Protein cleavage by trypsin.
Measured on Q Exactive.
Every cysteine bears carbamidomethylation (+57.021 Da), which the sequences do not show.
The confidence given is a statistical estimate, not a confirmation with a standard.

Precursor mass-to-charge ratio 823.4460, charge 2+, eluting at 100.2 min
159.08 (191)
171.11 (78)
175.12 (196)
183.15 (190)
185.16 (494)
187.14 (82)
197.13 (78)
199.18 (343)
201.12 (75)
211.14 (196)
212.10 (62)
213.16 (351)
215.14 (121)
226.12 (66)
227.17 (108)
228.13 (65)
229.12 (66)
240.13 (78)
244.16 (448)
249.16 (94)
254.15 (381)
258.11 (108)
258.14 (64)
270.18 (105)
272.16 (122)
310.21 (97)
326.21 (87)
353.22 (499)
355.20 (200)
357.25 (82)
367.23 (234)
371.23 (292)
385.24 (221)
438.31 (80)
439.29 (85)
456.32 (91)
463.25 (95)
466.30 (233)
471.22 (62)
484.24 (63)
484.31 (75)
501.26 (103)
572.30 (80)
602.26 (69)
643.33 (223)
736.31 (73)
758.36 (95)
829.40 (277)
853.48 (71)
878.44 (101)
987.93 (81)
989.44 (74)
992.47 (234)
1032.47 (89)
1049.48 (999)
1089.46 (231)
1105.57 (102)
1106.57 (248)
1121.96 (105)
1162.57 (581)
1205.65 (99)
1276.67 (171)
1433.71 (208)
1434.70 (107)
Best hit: VLATVIGYADAAQEPK (near certain, 99%)
Molecular formula: C74H120N18O24
Monoisotopic mass: 1644.8723 Da
Explained intensity: 59%
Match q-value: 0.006
Measured neutral mass: 1644.877 Da
Residues the ladder does not order: V1-L2, A3-T4, Q13-E14, P15-K16
Labelled peaks:
244.16,y2
501.26,y4
572.30,y5
643.33,y6
758.36,y7
829.40,y8
992.47,y9
1049.48,y10
1162.57,y11
1433.71,y14
213.16,b2
385.24,b4
484.31,b5
355.20,y3-H2O
484.24,y4-NH3
1032.47,y10-NH3
367.23,b4-H2O
466.30,b5-H2O
185.16,a2
357.25,a4
456.32,a5
171.11,internal-IG
201.12,internal-TV
254.15,internal-ATV-H2O
258.11,internal-QE
270.18,internal-VIG
272.16,internal-ATV
371.23,internal-TVIG